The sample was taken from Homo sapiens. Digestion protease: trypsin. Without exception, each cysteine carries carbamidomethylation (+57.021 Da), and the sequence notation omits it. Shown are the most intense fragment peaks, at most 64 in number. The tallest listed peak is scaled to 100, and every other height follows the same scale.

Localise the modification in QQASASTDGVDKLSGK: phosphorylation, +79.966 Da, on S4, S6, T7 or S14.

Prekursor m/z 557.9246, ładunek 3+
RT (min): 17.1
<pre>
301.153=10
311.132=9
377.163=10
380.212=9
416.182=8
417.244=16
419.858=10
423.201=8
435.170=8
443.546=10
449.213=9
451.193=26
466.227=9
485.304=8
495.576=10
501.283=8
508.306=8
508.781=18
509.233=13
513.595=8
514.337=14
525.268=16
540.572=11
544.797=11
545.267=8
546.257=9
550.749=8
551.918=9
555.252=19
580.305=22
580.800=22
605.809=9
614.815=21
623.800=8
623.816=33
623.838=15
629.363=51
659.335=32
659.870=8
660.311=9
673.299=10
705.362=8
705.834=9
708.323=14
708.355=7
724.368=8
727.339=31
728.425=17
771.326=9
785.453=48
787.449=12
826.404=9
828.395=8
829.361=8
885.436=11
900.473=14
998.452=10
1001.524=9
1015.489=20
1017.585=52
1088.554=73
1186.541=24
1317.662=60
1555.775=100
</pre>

site: S14 | peptide: QQASASTDGVDKLS(ph)GK. The site that agrees with y6 at 727.339, y7 at 826.404 and y9 at 998.452 is S14 and not T7. The observation of y6 at 727.339, y7 at 826.404 and y9 at 998.452 is consistent with S14 and inconsistent with S6. The ion evidence from y6 at 727.339, y9 at 998.452 and y11 at 1186.541 matches a modified S14 and not a modification on S4.

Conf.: 0.99
Fragment matches: 1088.55 y11-H3PO4 | 1317.66 y14-H3PO4 | 629.36 y6-H3PO4 | 785.45 y8-H3PO4 | 623.82 y13-H3PO4 2+ | 659.34 y14-H3PO4 2+ | 727.34 y6 | 1186.54 y11 | 580.31 y12-H3PO4 2+ | 555.25 b6-H2O | 728.43 y7-H3PO4 | 525.27 prec-H3PO4 3+ | 514.34 y5-H3PO4 | 900.47 y9-H3PO4 | 708.32 y14 2+ | 998.45 y9 | 311.13 b3-NH3 | 551.92 prec-H2O 3+ | 771.33 b8-H2O | 826.40 y7 | 1001.52 y10-H3PO4